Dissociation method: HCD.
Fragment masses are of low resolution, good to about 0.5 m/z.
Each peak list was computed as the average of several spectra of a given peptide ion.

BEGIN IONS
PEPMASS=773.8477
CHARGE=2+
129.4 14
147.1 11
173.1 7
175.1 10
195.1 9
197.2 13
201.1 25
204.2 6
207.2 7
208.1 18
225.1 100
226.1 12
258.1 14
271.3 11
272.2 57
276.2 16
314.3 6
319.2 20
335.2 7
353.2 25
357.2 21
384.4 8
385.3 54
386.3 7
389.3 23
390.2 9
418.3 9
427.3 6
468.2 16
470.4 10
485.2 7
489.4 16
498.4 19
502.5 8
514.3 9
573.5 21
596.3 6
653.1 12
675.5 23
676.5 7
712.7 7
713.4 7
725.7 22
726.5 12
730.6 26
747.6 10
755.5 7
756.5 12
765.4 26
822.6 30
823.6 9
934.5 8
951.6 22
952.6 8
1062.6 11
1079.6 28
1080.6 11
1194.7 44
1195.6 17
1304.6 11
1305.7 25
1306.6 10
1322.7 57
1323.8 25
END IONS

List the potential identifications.
SHQDQEFGEAVGSR
Posterior probability: 0.99

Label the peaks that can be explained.
- 175.1: y1
- 197.2: a2
- 207.2: b2-18
- 225.1: b2
- 319.2: y3
- 335.2: b3-18
- 353.2: b3
- 418.3: y4
- 468.2: b4
- 489.4: y5
- 596.3: b5
- 653.1: y12-18^2+
- 675.5: y7
- 676.5: y7 isotope
- 730.6: y13^2+
- 822.6: y8
- 823.6: y8 isotope
- 934.5: y9-17
- 951.6: y9
- 952.6: y9 isotope
- 1062.6: y10-17
- 1079.6: y10
- 1080.6: y10 isotope
- 1194.7: y11
- 1195.6: y11 isotope
- 1304.6: y12-18
- 1305.7: y12-17
- 1306.6: y12-17 isotope
- 1322.7: y12
- 1323.8: y12 isotope

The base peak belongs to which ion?
The m/z 225.1 peak is b2, meaning the first 2 residues (SH), charge 1+.

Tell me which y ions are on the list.
y1, y3, y4, y5, y7, y8, y9, y10, y11, y12 and y13.

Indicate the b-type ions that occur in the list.
b2, b3, b4 and b5.

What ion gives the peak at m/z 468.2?
Identity of m/z 468.2: b4 - the first 4 residues (SHQD), charge 1+.